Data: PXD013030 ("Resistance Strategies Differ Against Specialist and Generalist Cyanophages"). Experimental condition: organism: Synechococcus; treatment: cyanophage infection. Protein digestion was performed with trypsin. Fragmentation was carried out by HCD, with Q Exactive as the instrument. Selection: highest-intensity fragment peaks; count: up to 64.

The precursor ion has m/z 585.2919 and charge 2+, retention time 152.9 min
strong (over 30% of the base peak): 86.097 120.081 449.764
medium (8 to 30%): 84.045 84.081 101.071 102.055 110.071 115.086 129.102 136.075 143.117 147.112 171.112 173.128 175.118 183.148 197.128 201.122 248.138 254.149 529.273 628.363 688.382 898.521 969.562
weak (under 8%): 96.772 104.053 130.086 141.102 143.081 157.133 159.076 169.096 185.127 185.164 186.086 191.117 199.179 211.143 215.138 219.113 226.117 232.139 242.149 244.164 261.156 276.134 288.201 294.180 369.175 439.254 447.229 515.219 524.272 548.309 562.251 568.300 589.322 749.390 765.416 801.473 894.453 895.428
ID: (cam)-AFELYIDNK (toss-up)
Observed mass: 1168.569 Da
Peak assignments: 147.112: y1 +K, 261.156: y2 +N, 765.416: y6, 894.453: y7 +E, 276.134: b2 +(cam)-AF, 129.102: y1-H2O, 130.086: y1-NH3, 101.071: a1, 248.138: a2, 84.045: imm. E-H2O, 84.081: imm. K-NH3, 86.097: imm. L/I, 102.055: imm. E, 120.081: imm. F, 136.075: imm. Y